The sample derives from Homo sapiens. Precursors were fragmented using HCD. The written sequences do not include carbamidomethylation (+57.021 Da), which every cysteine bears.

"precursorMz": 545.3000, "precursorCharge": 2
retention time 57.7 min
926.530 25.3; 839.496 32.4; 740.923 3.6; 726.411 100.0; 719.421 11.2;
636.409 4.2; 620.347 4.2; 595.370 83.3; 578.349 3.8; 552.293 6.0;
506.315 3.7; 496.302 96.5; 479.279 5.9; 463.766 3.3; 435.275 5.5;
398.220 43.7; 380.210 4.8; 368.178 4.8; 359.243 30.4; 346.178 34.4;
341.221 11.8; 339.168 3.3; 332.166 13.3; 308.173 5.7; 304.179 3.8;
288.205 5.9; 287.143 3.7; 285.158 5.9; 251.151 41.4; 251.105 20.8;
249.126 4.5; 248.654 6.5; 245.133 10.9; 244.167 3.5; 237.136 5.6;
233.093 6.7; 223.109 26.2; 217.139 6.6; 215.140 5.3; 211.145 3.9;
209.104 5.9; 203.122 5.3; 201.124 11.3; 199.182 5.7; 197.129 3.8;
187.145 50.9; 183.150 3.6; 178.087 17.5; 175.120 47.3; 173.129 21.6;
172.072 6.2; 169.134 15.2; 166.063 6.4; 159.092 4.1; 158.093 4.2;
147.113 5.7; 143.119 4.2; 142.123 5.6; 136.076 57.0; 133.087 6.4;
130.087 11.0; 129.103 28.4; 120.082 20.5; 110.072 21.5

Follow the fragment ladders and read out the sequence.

Precursor m/z 545.3000, charge 2+, neutral mass 1088.585 Da.

The y series goes from the C-terminus, and its starting value is water plus a proton (19.018):
y1 175.120: +156.102 = R
y2 288.205: +113.085 = L/I
y3 359.243: +71.038 = A
y4 496.302: +137.059 = H
y5 595.370: +99.068 = V
y6 726.411: +131.041 = M
y7 839.496: +113.085 = L/I
y8 926.530: +87.034 = S
Difference between MH+ and the last y ion: 163.06 = Y

The peptide in the match is YSIMVHALR, at 1088.580 Da by calculation. Telling L from I takes more than these masses.

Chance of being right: 0.99
What each peak is: 110.07 (Imm-H), 136.08 (Imm-Y), 158.09 (y1-NH3), 173.13 (internal SI-CO), 175.12 (y1), 201.12 (internal SI), 209.10 (internal HA), 217.14 (internal IM-CO), 223.11 (a2), 233.09 (b2-H2O), 237.14 (internal VH), 245.13 (internal IM), 248.65 (y4++), 251.11 (b2), 288.21 (y2), 308.17 (internal VHA), 332.17 (internal SIM), 346.18 (b3-H2O), 359.24 (y3), 368.18 (internal MVH), 463.77 (y8++), 479.28 (y4-NH3), 496.30 (y4), 578.35 (y5-NH3), 595.37 (y5), 726.41 (y6), 839.50 (y7), 926.53 (y8)